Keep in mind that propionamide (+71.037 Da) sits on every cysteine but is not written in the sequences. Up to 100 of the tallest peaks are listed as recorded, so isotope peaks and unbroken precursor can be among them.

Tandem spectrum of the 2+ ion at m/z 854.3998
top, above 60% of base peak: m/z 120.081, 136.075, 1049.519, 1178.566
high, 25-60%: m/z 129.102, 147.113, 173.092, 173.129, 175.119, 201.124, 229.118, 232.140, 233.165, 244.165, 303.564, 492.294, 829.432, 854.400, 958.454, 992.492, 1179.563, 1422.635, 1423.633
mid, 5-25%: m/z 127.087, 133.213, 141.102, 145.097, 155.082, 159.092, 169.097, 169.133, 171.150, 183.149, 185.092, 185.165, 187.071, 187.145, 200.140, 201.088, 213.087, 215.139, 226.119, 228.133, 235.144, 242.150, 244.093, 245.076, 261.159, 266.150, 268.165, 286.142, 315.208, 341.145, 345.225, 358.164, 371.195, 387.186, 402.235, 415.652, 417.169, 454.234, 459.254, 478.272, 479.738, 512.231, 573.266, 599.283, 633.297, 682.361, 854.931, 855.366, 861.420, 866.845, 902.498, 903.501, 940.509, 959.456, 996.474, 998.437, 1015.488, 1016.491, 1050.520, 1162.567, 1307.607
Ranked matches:
1. ATIDEEGYFW(kyn)FLGR (confidence 90%)
Modified residues: oxidation to kynurenine on W10
Elemental formula: C80H110N18O24
Calculated monoisotopic mass: 1706.7940 Da
Precursor error: -5.3 ppm
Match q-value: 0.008
Protein: Acyl-coenzyme A synthetase ACSM1, mitochondrial (ACSM1, Q9BEA2)
Position in protein: 454-467
Order taken from the database: A1-T2
Identified fragments: 120.081 is immonium F, 136.075 is immonium Y, 145.097 is a2, 155.082 is b2-H2O, 159.092 is immonium W, 173.092 is b2, 175.119 is y1, 187.071 is int(EG), 187.145 is int(TI-CO), 201.124 is int(ID-CO), 215.139 is int(TI), 229.118 is int(ID), 232.140 is y2, 233.165 is int(FL-CO), 245.076 is int(DE), 261.159 is int(FL), 268.165 is b3-H2O, 345.225 is y3, 358.164 is int(IDE), 492.294 is y4, 512.231 is b5-H2O, 682.361 is y5, 829.432 is y6, 854.400 is parent²⁺, 992.492 is y7, 1049.519 is y8, 1050.520 is y8+i, 1178.566 is y9, 1179.563 is y9+i, 1307.607 is y10, 1422.635 is y11, 1423.633 is y11+i

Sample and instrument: The biological material was derived from Bos taurus. The peptides come from proteins digested with trypsin. Run on Q Exactive HF.